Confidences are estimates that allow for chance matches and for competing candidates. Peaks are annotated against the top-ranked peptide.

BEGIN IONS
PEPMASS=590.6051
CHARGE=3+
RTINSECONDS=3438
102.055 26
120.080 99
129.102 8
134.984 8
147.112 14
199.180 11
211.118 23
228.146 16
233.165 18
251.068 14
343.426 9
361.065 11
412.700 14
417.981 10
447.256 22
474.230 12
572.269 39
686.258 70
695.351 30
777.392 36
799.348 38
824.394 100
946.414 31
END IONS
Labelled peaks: 147.11 (y1) | 686.26 (y5) | 799.35 (y6) | 946.41 (y7) | 228.15 (b2) | 695.35 (b7) | 824.39 (b8) | 412.70 (b8²⁺) | 129.10 (y1-H2O) | 211.12 (b2-NH3) | 102.06 (E immonium) | 120.08 (F immonium)
Hits:
- ARPPSEGEFIDC(+45.99)FQK: high, 90%
Modifications: methylthio (MMTS) blocking on C12
Elemental formula: C77H116N20O24S2
Calculated monoisotopic mass: 1768.7913 Da
Explained intensity: 71%
Bond coverage: 6 of 14
Organism: Homo sapiens
Neutral mass: 1768.793 Da
Residues whose order the peaks leave open: A1-R2, P3-G7, D11-Q14

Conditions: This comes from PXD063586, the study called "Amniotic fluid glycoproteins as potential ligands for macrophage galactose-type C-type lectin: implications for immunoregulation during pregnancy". Biological source: Homo sapiens. Conditions of this sample: material: amniotic fluid. Protein cleavage by trypsin. The spectra were recorded on Orbitrap Exploris 480.